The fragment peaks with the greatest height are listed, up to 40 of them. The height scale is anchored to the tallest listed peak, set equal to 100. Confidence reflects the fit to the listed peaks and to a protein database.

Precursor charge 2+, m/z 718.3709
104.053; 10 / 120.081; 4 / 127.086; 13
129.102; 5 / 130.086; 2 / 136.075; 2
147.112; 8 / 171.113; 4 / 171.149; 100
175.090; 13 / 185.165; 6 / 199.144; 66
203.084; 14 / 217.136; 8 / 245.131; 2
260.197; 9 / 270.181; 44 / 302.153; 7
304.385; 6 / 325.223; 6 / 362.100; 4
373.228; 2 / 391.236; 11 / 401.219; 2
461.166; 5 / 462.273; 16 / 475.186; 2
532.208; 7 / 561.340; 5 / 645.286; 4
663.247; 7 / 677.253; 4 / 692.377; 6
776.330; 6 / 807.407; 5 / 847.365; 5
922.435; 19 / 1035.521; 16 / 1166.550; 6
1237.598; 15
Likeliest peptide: VVAMIDDMVAMLK, secure, 99%
Mass error: -0.8 ppm
Cleavages seen: 11 of 12
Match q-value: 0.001
Order not shown by the fragments: none
Explained peaks:
y1 +K: 147.11
y2 +L: 260.20
y3 +M: 391.24
y4 +A: 462.27
y5 +V: 561.34
y6 +M: 692.38
y7 +D: 807.41
y8 +D: 922.44
y9 +I: 1035.52
y10 +M: 1166.55
y11 +A: 1237.60
b2 +VV: 199.14
b3 +A: 270.18
b4 +M: 401.22
y1-18: 129.10
y1-17: 130.09
y3-18: 373.23
a2: 171.15
VA internal: 171.11
AM-28 internal: 175.09
AM internal: 203.08
MI-28 internal: 217.14
MI internal: 245.13
VAM internal: 302.15
DDM internal: 362.10
DDMV internal: 461.17
MIDD internal: 475.19
immonium M: 104.05

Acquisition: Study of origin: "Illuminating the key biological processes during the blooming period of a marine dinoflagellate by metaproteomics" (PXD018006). Source organism: Prorocentrum donghaiense. Proteins were proteolysed with trypsin. Fragmentation was carried out by HCD, with Q Exactive HF as the instrument.